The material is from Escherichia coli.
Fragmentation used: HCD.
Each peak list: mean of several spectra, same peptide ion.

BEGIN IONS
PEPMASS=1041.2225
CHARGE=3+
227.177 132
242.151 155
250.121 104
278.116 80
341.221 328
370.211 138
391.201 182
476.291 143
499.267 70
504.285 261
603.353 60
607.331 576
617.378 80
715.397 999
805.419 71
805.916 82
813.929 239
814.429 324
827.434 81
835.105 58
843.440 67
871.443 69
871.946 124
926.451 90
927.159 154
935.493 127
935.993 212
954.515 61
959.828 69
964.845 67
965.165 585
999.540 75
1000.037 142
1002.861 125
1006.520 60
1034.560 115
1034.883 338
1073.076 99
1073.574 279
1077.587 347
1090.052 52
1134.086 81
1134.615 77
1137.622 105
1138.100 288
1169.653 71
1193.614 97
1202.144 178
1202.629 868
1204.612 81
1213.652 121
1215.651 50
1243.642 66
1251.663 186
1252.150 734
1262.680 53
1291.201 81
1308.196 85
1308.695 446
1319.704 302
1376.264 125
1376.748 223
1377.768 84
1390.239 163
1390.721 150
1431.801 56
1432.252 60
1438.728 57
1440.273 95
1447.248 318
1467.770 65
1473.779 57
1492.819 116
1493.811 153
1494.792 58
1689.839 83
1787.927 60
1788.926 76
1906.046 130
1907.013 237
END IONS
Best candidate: LQQLGGGEAIPLEGREENIVF(deam)EVPKELR (low)
Assigned peaks:
- y10-17^2+, 607.331
- y25^2+, 1376.748
- b2, 242.151
- b3, 370.211
- y14-17^2+ isotope, 871.946
- y10-17, 1213.652
- y19^2+, 1134.615
- y14-17^2+, 871.443
- y26-17^2+, 1432.252
- y12, 1473.779
- y26-18^2+, 1431.801